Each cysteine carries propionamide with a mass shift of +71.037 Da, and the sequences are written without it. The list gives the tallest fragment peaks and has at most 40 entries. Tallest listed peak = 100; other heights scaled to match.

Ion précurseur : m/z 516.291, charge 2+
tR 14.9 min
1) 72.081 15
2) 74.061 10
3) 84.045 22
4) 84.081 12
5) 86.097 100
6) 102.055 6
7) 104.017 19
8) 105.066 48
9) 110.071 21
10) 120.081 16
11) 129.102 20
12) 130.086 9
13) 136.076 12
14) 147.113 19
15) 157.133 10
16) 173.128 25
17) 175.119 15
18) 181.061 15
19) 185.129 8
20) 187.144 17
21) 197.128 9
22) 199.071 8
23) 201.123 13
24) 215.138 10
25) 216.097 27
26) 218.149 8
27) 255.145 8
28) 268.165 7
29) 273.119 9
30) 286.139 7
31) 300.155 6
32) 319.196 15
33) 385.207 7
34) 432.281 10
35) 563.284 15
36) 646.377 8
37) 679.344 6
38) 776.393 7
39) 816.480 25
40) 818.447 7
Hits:
#1 SQGLDVLTAK (prob. 0.99)
Modifications: none | Formula: C44H78N12O16 | Calculated mass: 1030.5659 Da | Backbone bonds with an ion: 7 of 9 | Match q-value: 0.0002 | Protein: Vinculin (VCL, P18206) | Termini: one end was not made by the enzyme | Order taken from the database: S1-Q2, D5-V6
Peak annotations: imm. V 72.081, imm. T 74.061, imm. Q-NH3 84.045, imm. K-NH3 84.081, imm. L/I 86.097, y1-H2O 129.102, y1-NH3 130.086, y1 147.113, internal LT-CO 187.144, internal LT-H2O 197.128, b2-NH3 199.071, y2-NH3 201.123, internal LT 215.138, b2 216.097, y2 218.149, b3 273.119, internal GLD 286.139, y3 319.196, internal GLDV 385.207, y4 432.281, y6 646.377, y8 816.480

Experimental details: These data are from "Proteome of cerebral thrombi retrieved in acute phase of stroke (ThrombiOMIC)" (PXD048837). Sample species: Homo sapiens. The sample: material: cerebral thrombus; clinical group: acute ischemic stroke with large vessel occlusion; treatment: mechanical thrombectomy; extract: gel portion 130-40 kDa, in-gel tryptic digest. Protease used: trypsin. Mass spectrometer Q Exactive, fragmentation HCD.